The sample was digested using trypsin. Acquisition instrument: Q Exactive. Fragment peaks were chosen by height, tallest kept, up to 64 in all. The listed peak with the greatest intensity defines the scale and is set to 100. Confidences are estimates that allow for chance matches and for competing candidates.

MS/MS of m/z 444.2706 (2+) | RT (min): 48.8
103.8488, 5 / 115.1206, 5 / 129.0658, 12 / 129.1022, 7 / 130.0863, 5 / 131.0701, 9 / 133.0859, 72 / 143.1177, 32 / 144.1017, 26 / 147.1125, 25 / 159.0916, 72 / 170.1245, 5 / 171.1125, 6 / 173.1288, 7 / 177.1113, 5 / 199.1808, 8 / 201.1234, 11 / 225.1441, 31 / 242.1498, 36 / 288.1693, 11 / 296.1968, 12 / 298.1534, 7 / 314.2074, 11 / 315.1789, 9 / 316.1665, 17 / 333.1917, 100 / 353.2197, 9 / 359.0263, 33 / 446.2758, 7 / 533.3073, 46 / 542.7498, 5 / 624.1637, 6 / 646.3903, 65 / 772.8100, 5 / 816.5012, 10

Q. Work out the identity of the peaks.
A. y1 at 147.11, y2 at 333.19, y3 at 446.28, y4 at 533.31, y5 at 646.39, y7 at 816.50, b2 at 129.07, b3 at 242.15, y1-H2O at 129.10, y1-NH3 at 130.09, y2-H2O at 315.18, y2-NH3 at 316.17, internal GI-CO at 143.12, internal GI at 171.11, internal LS-CO at 173.13, internal LS at 201.12, internal ILS-H2O at 296.20, internal ILS at 314.21, W immonium at 159.09

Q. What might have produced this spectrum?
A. {"AGILSIWK": "99%"}

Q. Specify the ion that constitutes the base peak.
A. Ion y2 is the peak at m/z 333.1917: the last 2 residues (WK), charge 1+.